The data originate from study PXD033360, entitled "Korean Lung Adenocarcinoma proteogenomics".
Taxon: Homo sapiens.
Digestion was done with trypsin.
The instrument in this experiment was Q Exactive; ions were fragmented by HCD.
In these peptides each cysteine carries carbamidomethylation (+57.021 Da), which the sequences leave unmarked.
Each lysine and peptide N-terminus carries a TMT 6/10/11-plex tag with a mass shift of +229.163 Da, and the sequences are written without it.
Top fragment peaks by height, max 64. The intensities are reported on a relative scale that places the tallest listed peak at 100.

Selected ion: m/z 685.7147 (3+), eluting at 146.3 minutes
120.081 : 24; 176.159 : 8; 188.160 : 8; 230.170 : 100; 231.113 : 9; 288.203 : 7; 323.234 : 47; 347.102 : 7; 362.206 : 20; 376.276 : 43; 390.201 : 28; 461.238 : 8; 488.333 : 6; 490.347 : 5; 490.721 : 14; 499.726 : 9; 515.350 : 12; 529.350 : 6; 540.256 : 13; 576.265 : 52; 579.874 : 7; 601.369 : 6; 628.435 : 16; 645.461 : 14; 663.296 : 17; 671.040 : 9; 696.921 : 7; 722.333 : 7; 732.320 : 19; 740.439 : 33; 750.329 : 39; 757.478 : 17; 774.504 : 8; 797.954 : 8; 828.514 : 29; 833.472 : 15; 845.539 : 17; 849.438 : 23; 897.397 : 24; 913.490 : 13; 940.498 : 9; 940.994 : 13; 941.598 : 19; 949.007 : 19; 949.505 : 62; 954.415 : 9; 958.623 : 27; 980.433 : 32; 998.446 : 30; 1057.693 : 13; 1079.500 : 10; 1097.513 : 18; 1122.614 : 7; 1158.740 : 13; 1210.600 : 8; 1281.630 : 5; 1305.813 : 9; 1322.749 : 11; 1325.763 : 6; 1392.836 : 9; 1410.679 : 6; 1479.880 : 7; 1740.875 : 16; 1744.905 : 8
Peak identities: 376.276 y1 +K, 645.461 y3 +LR, 323.234 y3 2+, 774.504 y4 +E, 845.539 y5 +A, 958.623 y6 +L, 1057.693 y7 +V, 529.350 y7 2+, 1158.740 y8 +T, 579.874 y8 2+, 1305.813 y9 +F, 1392.836 y10 +S, 696.921 y10 2+, 1479.880 y11 +S, 740.439 y11 2+, 797.954 y12 2+ +D, 833.472 y13 2+ +A, 390.201 b1 +C, 461.238 b2 +A, 576.265 b3 +D, 663.296 b4 +S, 750.329 b5 +S, 897.397 b6 +F, 998.446 b7 +T, 1097.513 b8 +V, 1210.600 b9 +L, 1281.630 b10 +A, 1410.679 b11 +E, 515.350 y2-NH3, 628.435 y3-NH3, 757.478 y4-NH3, 828.514 y5-NH3, 941.598 y6-NH3, 732.320 b5-H2O, 980.433 b7-H2O, 1079.500 b8-H2O, 362.206 a1, 722.333 a5, 120.081 imm F, 230.170 tag ion
ID: CADSSFTVLAELRK [firm, 99%]
Mods: only the fixed ones; Molecular formula: C84[13C]8H153N21[15N]2O27S; Theoretical neutral mass: 2054.1236 Da; Mass error: -0.6 ppm; Matched intensity: 74%; From protein: Mucin-5B (MUC5B, Q9HC84); Residues: 455-468; Measured neutral mass: 2054.122 Da; Order not fixed by the main ion series: L12-R13